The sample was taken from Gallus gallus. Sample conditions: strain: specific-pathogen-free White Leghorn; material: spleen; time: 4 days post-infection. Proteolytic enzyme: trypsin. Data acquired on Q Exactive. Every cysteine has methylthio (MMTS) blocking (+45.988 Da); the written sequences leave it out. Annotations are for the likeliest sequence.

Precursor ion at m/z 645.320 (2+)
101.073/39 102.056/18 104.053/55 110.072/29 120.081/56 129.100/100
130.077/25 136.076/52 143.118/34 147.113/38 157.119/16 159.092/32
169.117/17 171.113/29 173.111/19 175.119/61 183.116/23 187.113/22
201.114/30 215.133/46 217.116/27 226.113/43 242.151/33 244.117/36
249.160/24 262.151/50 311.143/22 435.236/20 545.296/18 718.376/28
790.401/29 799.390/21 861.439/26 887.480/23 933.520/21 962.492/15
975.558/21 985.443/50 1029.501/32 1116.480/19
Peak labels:
- y1, 175.119
- y7, 790.401
- y8, 861.439
- a1, 102.056
Peptide candidates:
* EADLATALSENR, probability 90%
Modified residues: none; Elemental formula: C52H88N16O22; Theoretical neutral mass: 1288.6259 Da; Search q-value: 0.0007; Protein match: Lamin-L(III) (LMNAL, A0A8V0YZZ4); Protein positions: 175-186; Organism: Gallus gallus